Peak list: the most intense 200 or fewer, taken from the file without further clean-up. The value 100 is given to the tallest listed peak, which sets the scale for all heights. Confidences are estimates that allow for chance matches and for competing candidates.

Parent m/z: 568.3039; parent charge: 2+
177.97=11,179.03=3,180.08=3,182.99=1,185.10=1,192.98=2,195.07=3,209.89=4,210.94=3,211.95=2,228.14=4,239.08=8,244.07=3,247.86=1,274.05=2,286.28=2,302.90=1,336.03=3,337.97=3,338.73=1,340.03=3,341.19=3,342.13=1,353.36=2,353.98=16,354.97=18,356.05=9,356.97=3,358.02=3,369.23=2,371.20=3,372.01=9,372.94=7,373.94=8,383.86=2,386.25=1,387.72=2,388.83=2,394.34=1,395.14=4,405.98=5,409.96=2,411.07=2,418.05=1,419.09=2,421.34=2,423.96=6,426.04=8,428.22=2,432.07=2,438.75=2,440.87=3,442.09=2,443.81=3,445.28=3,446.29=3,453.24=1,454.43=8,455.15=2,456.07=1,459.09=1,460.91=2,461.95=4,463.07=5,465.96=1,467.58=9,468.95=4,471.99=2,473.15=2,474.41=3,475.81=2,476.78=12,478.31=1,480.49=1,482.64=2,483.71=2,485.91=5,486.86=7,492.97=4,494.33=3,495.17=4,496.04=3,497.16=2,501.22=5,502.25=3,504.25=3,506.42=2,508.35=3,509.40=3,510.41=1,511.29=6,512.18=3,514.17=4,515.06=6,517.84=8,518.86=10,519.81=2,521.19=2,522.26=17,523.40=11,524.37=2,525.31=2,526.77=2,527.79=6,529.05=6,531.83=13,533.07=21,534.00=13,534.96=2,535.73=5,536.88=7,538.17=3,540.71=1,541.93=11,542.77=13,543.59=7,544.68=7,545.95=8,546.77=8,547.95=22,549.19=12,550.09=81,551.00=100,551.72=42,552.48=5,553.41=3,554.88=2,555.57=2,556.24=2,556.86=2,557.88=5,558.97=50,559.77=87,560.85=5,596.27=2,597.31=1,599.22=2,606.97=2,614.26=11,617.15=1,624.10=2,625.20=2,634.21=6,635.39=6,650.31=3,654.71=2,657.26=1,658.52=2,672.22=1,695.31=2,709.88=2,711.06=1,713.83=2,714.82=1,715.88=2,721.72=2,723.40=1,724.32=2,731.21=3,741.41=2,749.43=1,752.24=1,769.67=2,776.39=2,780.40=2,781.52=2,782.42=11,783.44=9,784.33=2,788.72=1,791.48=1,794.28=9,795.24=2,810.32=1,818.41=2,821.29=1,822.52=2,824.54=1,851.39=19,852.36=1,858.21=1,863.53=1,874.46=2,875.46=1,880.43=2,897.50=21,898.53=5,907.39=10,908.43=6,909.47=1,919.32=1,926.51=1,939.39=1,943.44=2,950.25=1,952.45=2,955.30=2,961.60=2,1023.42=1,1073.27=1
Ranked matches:
* THDFLPIHR (high)
Formula: C52H78N16O13
Calculated monoisotopic mass: 1134.5934 Da
Precursor error: -0.2 ppm
Share of listed intensity explained: 13%
Backbone bonds with an ion: 4 of 8
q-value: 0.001
Measured neutral mass: 1134.593 Da
Residues whose order the peaks leave open: T1-H2, P6-R9
Ions assigned: 558.97 precursor-H2O^2; 897.50 y7; 522.26 y4; 353.98 b3; 614.26 b5; 782.42 y6; 239.08 b2; 635.39 y5; 501.22 b4; 898.53 y7 M+1; 336.03 b3-H2O

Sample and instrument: Digestion enzyme: trypsin. Fragmentation was carried out by CID. Fragment masses are of low resolution, good to about 0.5 m/z.